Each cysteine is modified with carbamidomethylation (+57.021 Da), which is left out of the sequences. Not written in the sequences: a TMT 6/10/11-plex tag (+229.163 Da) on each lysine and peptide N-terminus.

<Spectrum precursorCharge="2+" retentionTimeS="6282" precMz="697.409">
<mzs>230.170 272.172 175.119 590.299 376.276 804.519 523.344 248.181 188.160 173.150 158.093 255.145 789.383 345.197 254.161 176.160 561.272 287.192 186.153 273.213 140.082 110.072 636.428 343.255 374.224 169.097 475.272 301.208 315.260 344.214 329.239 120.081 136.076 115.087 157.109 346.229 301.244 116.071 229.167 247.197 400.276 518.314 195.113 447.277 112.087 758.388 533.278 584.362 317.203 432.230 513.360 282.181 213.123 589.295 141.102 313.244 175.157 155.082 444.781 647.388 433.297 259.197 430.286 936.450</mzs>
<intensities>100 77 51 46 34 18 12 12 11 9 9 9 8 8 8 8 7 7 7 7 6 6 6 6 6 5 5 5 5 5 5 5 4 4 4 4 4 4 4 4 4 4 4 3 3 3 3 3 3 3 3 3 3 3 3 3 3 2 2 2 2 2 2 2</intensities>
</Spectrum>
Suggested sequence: GSTDPALFK
Posterior probability: 99%
Other candidates: -
Mods: only the fixed ones; Elemental formula: C58[13C]8H106N12[15N]2O18; Calculated monoisotopic mass: 1392.8019 Da; Residues whose order the peaks leave open: P5-A6
What each peak is: 376.276 (y1 +K), 523.344 (y2 +F), 636.428 (y3 +L), 804.519 (y5 +PA), 287.192 (b1 +G), 374.224 (b2 +S), 475.272 (b3 +T), 590.299 (b4 +D), 758.388 (b6 +PA), 259.197 (a1), 346.229 (a2), 447.277 (a3), 282.181 (int(PAL)), 120.081 (immonium F), 230.170 (tag ion)

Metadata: Sampled organism(s): Emiliania huxleyi. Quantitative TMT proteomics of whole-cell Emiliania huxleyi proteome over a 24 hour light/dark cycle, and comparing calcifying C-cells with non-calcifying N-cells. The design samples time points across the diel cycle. Proteins were digested with trypsin. The fragmentation method was HCD, and the measurements were made on Q Exactive HF.